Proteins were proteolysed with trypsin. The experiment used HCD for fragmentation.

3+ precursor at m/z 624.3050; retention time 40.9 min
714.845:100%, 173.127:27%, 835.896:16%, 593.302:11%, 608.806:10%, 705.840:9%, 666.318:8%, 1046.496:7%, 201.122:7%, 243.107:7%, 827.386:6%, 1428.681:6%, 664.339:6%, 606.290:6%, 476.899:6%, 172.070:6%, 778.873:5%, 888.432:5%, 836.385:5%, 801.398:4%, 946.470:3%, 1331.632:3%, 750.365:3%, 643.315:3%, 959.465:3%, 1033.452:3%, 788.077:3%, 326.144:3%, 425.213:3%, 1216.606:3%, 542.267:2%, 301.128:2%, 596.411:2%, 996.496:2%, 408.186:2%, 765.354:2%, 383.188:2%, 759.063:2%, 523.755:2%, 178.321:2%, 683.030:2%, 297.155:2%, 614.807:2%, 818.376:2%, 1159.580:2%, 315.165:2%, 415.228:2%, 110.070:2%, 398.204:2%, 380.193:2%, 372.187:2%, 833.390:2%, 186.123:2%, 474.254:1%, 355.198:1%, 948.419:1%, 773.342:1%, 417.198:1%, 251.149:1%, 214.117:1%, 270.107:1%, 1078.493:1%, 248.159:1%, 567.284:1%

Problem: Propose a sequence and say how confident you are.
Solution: TVNGAPN(deam)GISASHAPSFSR
Match confidence: very high
Competing matches: none found

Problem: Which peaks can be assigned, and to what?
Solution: 714.845 (y14^2), 173.127 (a2), 835.896 (y17^2), 593.302 (y5), 608.806 (y12^2), 705.840 (y14-18^2), 666.318 (y13^2), 1046.496 (y10), 201.122 (b2), 243.107 (int(NGA)), 827.386 (y17-17^2), 1428.681 (y14), 664.339 (y6), 172.070 (int(NG)), 778.873 (y16^2), 888.432 (y8), 801.398 (y7), 1331.632 (y13), 750.365 (y15^2), 959.465 (y9), 425.213 (b5-18), 1216.606 (y12), 383.188 (int(PN(deam)GI)), 523.755 (y10^2), 297.155 (y5^2), 1159.580 (y11), 315.165 (b3), 110.070 (immonium H), 372.187 (b4), 186.123 (int(VN-28)), 214.117 (int(VN)), 270.107 (int(PN(deam)G))

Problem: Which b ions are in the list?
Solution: b2, b3 and b4.

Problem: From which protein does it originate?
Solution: BY PROTMAP: gi|647399996|emb|CDR45051.1| RHTO0S10e04544g1_1 [Rhodosporidium toruloides] (FGENESH: predicted gene_6.219, A0A0K3CJT1, Rhodotorula toruloides), residues 376 to 394 (not unique: other genes encoding it, 1).

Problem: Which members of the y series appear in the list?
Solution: y5, y6, y7, y8, y9, y10, y11, y12, y13, y14, y15, y16 and y17.